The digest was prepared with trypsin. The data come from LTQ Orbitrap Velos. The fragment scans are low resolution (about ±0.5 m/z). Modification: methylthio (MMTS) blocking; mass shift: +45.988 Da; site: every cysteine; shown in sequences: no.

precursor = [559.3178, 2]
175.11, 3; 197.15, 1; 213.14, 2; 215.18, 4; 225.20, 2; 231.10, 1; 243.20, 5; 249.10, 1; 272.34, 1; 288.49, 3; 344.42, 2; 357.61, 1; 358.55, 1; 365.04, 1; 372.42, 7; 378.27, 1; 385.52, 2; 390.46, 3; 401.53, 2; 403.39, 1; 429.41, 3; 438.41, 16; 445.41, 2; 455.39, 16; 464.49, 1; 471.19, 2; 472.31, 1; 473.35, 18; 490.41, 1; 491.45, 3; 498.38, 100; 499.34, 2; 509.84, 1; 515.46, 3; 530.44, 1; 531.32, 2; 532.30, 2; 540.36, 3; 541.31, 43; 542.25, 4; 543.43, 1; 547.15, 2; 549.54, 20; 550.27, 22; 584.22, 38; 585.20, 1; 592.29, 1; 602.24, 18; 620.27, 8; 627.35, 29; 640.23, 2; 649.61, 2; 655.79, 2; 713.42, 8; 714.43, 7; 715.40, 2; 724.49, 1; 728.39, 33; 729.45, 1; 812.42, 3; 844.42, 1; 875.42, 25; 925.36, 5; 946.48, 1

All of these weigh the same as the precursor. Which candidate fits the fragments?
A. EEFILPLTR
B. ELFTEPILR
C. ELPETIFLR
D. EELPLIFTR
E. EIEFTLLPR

Option B, ELFTEPILR. b and y ions matched in the spectrum: 3 for A, 13 for B, 6 for C, 3 for D and 9 for E.

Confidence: confident
Explained peaks:
175.11 y1
215.18 a2
243.20 b2
372.42 b3-H2O
438.41 y7++
473.35 b4-H2O
491.45 b4
498.38 y4
499.34 y4 M+1
550.27 p-H2O++
602.24 b5-H2O
620.27 b5
627.35 y5
728.39 y6
729.45 y6 M+1
812.42 b7-H2O
875.42 y7